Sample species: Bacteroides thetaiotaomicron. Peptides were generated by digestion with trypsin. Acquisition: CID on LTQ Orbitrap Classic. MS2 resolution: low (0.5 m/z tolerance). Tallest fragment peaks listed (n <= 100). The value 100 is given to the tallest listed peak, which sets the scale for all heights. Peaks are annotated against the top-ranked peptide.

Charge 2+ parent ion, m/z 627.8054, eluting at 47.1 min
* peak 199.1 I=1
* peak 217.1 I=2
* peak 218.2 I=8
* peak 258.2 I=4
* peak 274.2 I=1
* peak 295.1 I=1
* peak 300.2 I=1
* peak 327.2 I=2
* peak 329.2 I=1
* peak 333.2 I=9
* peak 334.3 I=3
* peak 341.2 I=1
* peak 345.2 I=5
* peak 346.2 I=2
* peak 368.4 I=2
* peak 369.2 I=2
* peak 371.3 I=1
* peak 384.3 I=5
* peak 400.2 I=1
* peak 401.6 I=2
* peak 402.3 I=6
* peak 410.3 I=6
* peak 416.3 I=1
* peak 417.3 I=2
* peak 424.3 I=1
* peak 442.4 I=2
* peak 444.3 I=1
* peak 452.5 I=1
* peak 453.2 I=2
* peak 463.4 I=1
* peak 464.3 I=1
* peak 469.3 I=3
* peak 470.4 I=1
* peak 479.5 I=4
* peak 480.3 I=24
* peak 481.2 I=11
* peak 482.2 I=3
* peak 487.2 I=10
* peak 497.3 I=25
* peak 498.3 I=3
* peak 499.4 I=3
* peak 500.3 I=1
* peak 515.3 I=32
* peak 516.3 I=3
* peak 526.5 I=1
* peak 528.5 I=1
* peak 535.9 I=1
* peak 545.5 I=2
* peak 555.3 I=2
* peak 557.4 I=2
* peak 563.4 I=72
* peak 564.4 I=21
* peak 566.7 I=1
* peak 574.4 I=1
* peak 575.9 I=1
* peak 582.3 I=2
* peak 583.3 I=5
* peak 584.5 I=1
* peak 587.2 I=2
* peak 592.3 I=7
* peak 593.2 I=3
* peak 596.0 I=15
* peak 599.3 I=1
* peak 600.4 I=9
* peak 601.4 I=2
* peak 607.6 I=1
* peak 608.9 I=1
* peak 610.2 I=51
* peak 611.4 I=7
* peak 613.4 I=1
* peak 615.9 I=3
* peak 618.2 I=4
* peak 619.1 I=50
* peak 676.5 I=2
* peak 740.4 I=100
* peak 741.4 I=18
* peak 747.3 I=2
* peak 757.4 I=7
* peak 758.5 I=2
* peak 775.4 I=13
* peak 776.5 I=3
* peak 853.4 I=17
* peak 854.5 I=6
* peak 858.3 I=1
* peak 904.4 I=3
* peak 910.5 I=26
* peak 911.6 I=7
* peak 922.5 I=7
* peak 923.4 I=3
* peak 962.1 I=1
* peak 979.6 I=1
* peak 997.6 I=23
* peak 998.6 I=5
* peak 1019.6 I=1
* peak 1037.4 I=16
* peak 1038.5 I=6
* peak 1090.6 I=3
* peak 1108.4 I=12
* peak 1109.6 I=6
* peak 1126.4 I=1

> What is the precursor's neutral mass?
1253.596 Da, where the mass equals 2 times (m/z − 1.00728).

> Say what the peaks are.
218.2 (y2), 333.2 (y3), 480.3 (y4), 740.4 (y6), 853.4 (y7), 910.5 (y8), 997.6 (y9), 499.4 (y9^2), 592.3 (y11^2), 258.2 (b3), 345.2 (b4), 515.3 (b6), 775.4 (b8), 922.5 (b9), 1037.4 (b10), 1108.4 (b11), 327.2 (b4-H2O), 384.3 (b5-H2O), 497.3 (b6-H2O), 757.4 (b8-H2O), 904.4 (b9-H2O), 1090.6 (b11-H2O), 487.2 (a6), 600.4 (a7), 610.2 (y5-NH3 or b7-H2O), 619.1 (p-H2O^2), 498.3 (b6-H2O 13C), 516.3 (b6 13C), 741.4 (y6 13C), 758.5 (b8-H2O 13C), 776.5 (b8 13C), 854.5 (y7 13C), 911.6 (y8 13C), 923.4 (b9 13C), 998.6 (y9 13C), 1038.5 (b10 13C)

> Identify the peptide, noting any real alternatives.
AGESGILFM(ox)DAK (secure, 99%)

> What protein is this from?
Ferritin (DW011_06335, A0A0P0ESW6), residues 143 to 154.

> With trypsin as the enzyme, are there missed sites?
Missed sites: 0.

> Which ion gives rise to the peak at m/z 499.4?
The m/z 499.4 peak is y9^2, meaning the last 9 residues (SGILFMDAK), charge 2+.

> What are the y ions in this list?
y2, y3, y4, y6, y7, y8, y9 and y11.